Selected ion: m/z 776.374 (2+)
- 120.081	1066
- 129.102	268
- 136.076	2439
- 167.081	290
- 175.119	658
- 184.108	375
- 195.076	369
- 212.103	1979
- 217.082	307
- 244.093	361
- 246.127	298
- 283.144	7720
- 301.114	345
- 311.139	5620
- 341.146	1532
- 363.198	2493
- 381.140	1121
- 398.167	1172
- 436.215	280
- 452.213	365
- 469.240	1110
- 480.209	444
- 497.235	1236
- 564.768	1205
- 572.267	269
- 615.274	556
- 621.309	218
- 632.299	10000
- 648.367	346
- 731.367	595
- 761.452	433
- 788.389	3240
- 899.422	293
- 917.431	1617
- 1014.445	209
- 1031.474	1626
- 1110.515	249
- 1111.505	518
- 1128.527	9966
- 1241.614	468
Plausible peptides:
1. YFIPNEGVPGDSTR [very high, 99%]
Calculated monoisotopic mass: 1550.7365 Da; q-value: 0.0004; Protein: Beta-microseminoprotein (MSMB, P08118); Location: 23-36; Precursor neutral mass: 1550.733 Da; Order not fixed by the main ion series: Y1-F2, P9-D11, S12-T13
Fragment annotation:
- 120.081	1066 <imm. F>
- 129.102	268 <n/a>
- 136.076	2439 <imm. Y>
- 167.081	290 <n/a>
- 175.119	658 <y1+>
- 184.108	375 <internal-PN-CO>
- 195.076	369 <n/a>
- 212.103	1979 <internal-PN>
- 217.082	307 <n/a>
- 244.093	361 <internal-NE>
- 246.127	298 <n/a>
- 283.144	7720 <a2+>
- 301.114	345 <internal-NEG>
- 311.139	5620 <b2+>
- 341.146	1532 <internal-PNE>
- 363.198	2493 <y3+>
- 381.140	1121 <n/a>
- 398.167	1172 <internal-PNEG>
- 436.215	280 <n/a>
- 452.213	365 <n/a>
- 469.240	1110 <n/a>
- 480.209	444 <n/a>
- 497.235	1236 <internal-PNEGV>
- 564.768	1205 <y11++>
- 572.267	269 <n/a>
- 615.274	556 <y6-NH3+>
- 621.309	218 <y12++>
- 632.299	10000 <y6+>
- 648.367	346 <n/a>
- 731.367	595 <y7+>
- 761.452	433 <n/a>
- 788.389	3240 <y8+>
- 899.422	293 <y9-H2O+>
- 917.431	1617 <y9+>
- 1014.445	209 <y10-NH3+>
- 1031.474	1626 <y10+>
- 1110.515	249 <y11-H2O+>
- 1111.505	518 <y11-NH3+>
- 1128.527	9966 <y11+>
- 1241.614	468 <y12+>

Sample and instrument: Derived from Homo sapiens. Recorded for this sample: material: sputum. Protein cleavage by trypsin. The spectra were recorded on Q Exactive HF.